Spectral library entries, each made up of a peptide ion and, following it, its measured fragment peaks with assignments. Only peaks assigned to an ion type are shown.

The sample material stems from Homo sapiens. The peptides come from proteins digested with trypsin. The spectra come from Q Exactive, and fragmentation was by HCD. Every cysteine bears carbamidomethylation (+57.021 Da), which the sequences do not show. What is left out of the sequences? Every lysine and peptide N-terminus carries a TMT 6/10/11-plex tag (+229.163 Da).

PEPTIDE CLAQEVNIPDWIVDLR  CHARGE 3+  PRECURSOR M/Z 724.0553
159.092 18 immonium W
175.119 22 y1
183.149 9 internal-IP-CO
185.092 7 internal-PD-CO
200.103 5 internal-AQ
200.139 7 internal-NI-CO
211.144 5 internal-IP
213.087 18 internal-PD
214.119 9 internal-VN
228.134 5 internal-NI
230.113 7 internal-QE-CO
230.170 18 intact tag
258.108 7 internal-QE
271.176 7 y2-NH3
288.203 100 y2
362.206 6 a1
390.201 25 b1
399.166 27 internal-PDW
403.229 5 y3
475.291 8 a2
502.300 7 y4
503.285 37 b2
512.251 8 internal-IPDW
574.322 61 b3
615.382 9 y5
674.385 7 a4
702.381 55 b4
801.461 42 y6
803.425 12 a5
831.423 80 b5
916.487 11 y7
930.491 18 b6
1013.541 68 y8
1016.540 6 a7
1044.535 36 b7
1240.669 5 y10
Match confidence: confident, 99%

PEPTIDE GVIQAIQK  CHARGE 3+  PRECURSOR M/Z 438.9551
230.170 36 intact tag
242.150 1 internal-IQ
244.157 6 y2-NH3(2+)
259.197 3 a1
287.192 17 b1
358.265 24 a2
376.276 72 y1
386.260 100 b2
471.348 11 a3
486.325 11 y2-H2O
487.307 37 y2-NH3
499.344 89 b3
504.334 86 y2
599.408 15 y3-H2O
617.418 14 y3
627.403 88 b4
670.445 10 y4-H2O
681.415 1 b5-NH3
688.455 8 y4
698.440 39 b5
Match confidence: confident, 99%

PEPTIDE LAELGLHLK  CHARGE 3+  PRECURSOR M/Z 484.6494
201.087 1 internal-AE
223.155 14 internal-LH-CO
230.170 38 intact tag
251.150 13 internal-LH
308.172 2 internal-GLH
313.713 27 y3(2+)
315.259 9 a1
343.254 19 b1
359.249 2 y1-NH3
376.275 77 y1
386.296 3 a2
398.765 2 y5(2+)
414.291 23 b2
421.254 1 internal-LGLH
482.294 2 b7(2+)
489.359 100 y2
515.338 12 a3
543.334 64 b3
626.418 19 y3
628.423 5 a4
656.417 24 b4
685.445 3 a5
713.439 96 b5
796.524 4 y5
798.528 16 a6
826.523 28 b6
909.613 1 y6
Match confidence: confident, 99%

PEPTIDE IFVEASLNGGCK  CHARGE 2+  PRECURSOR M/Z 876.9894
120.081 7 immonium F
133.043 1 immonium C(cam)
230.170 100 intact tag
315.260 25 a1
343.254 42 b1
376.276 23 y1
462.328 5 a2
490.323 32 b2
536.307 7 y2
561.397 3 a3
589.391 16 b3
593.329 7 y3
650.350 17 y4
690.436 4 a4
718.435 20 b4
747.366 4 y5-NH3
764.393 15 y5
789.471 13 b5
858.494 2 b6-H2O
868.480 5 precursor-NH3(2+)
964.510 12 y7
971.578 5 b7-H2O
989.587 2 b7
1035.545 12 y8
1103.627 4 b8
1160.654 3 b9
1164.586 11 y9
1263.656 6 y10
1393.696 2 y11-NH3
1410.726 11 y11
Match confidence: confident, 99%